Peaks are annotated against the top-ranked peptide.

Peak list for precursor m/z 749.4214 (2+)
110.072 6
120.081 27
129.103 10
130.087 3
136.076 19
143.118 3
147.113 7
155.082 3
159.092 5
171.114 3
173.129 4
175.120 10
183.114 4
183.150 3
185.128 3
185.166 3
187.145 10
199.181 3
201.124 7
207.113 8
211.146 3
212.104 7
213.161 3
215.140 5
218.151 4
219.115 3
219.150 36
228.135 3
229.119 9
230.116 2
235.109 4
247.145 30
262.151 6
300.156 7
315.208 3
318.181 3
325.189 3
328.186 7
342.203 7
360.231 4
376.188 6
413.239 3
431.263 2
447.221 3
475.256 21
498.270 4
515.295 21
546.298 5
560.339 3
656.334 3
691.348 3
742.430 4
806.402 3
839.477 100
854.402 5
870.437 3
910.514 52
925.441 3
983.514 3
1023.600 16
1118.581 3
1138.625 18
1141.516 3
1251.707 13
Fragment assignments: 175.120 y1, 515.295 y5, 742.430 y7, 839.477 y8, 910.514 y9, 1023.600 y10, 1138.625 y11, 1251.707 y12, 247.145 b2, 360.231 b3, 475.256 b4, 498.270 y5-NH3, 219.150 a2, 183.150 internal IP-CO, 185.128 internal IA, 185.166 internal VL-CO, 201.124 internal LD-CO, 211.146 internal IP, 212.104 internal PN, 213.161 internal VL, 228.135 internal NI, 229.119 internal LD, 300.156 internal DIA, 325.189 internal PNI, 328.186 internal VLD, 342.203 internal LDI, 413.239 internal LDIA, 120.081 F immonium
Likeliest peptide: FVLDIAPNIPATAR 99%
PTMs: none
Monoisotopic mass: 1496.8351 Da
Precursor error: -4.6 ppm
Matched intensity: 72%
Bonds covered: 8 of 13
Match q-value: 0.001
Organism: Sordaria macrospora
Neutral mass: 1496.828 Da

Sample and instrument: This sample is of Sordaria macrospora origin. The sample: material: mycelium; medium: Sordaria Westergaard's medium with 50 nM biotin and 40 mg/L arginine; time: 4 days growth; treatment: biotin boost 10 µM, 30 min; extract: biotin affinity purification (Strep-Tactin). Proteolytic enzyme: trypsin. Spectrometer: Q Exactive HF. Note that fragments of known charge are reported as if singly charged.